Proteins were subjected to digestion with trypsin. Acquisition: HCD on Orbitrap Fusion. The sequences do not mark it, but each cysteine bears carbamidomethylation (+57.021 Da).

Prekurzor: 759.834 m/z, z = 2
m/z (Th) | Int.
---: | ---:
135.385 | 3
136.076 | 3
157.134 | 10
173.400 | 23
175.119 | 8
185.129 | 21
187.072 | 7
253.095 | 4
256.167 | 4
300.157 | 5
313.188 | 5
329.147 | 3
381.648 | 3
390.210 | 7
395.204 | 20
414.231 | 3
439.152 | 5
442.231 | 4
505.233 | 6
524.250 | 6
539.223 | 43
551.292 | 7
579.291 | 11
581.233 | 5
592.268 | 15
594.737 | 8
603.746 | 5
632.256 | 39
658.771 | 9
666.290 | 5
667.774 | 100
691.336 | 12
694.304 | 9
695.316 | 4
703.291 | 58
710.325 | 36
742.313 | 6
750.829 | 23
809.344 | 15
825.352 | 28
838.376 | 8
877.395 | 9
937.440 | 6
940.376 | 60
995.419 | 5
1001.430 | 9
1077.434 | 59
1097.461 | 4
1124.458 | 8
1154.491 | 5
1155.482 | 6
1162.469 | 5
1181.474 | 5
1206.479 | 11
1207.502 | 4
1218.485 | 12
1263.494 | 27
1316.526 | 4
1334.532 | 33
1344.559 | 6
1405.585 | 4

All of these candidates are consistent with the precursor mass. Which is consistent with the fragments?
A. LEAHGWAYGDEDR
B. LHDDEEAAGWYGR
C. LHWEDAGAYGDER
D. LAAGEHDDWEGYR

Choose D, LAAGEHDDWEGYR.

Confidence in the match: very strong
Ions assigned:
| m/z | ion |
|---|---|
| 175.12 | y1 |
| 395.20 | y3 |
| 524.25 | y4 |
| 710.33 | y5 |
| 825.35 | y6 |
| 940.38 | y7 |
| 1077.43 | y8 |
| 539.22 | y8++ |
| 1206.48 | y9 |
| 603.75 | y9++ |
| 1263.49 | y10 |
| 632.26 | y10++ |
| 1334.53 | y11 |
| 667.77 | y11++ |
| 1405.59 | y12 |
| 703.29 | y12++ |
| 185.13 | b2 |
| 256.17 | b3 |
| 313.19 | b4 |
| 442.23 | b5 |
| 579.29 | b6 |
| 809.34 | b8 |
| 995.42 | b9 |
| 1124.46 | b10 |
| 1181.47 | b11 |
| 1344.56 | b12 |
| 594.74 | y9-H2O++ |
| 1316.53 | y11-H2O |
| 658.77 | y11-H2O++ |
| 157.13 | a2 |
| 551.29 | a6 |
| 750.83 | prec-H2O++ |
| 187.07 | GE internal |
| 253.10 | HD internal |
| 329.15 | AAGE internal |
| 136.08 | imm. Y |